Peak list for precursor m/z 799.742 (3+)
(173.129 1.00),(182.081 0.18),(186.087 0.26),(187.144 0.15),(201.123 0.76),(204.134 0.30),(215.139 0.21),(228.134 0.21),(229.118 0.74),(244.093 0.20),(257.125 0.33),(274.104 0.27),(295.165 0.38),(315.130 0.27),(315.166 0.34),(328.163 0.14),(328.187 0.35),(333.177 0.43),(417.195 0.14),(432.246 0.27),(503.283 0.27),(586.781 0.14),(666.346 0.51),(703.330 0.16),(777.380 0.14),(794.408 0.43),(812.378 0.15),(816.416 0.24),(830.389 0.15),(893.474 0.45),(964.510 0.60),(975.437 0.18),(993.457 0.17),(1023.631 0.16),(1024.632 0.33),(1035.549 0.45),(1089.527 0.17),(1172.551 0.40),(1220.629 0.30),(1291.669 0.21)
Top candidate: SLTDVNEAYLAGQAAVQYAVEGK - high, 99%
Calculated monoisotopic mass: 2396.1860 Da
Explained intensity: 78%
Bond coverage: 15 of 22
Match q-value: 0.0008
Peptide ends: one end was not made by the enzyme
Stretches of unproven order: S1-L2, T3-D4, V5-A8, G12-Q13, G22-K23
Assigned peaks:
| m/z | ion |
|---|---|
| 173.13 | a2 |
| 186.09 | int. GQ |
| 187.14 | int. LT-28 |
| 201.12 | b2 |
| 204.13 | y2 |
| 215.14 | int. LT |
| 228.13 | int. VQ |
| 229.12 | int. VE |
| 244.09 | int. NE |
| 257.13 | int. AGQ |
| 315.13 | int. NEA |
| 315.17 | y3-18 |
| 328.16 | int. AGQA |
| 333.18 | y3 |
| 417.20 | b4 |
| 432.25 | y4 |
| 503.28 | y5 |
| 666.35 | y6 |
| 777.38 | y7-17 |
| 794.41 | y7 |
| 812.38 | b8-18 |
| 830.39 | b8 |
| 893.47 | y8 |
| 964.51 | y9 |
| 975.44 | b9-18 |
| 993.46 | b9 |
| 1035.55 | y10 |
| 1220.63 | y12 |
| 1291.67 | y13 |

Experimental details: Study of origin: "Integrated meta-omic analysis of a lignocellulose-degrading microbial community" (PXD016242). Proteins were proteolysed with trypsin. Acquired on Q Exactive with HCD.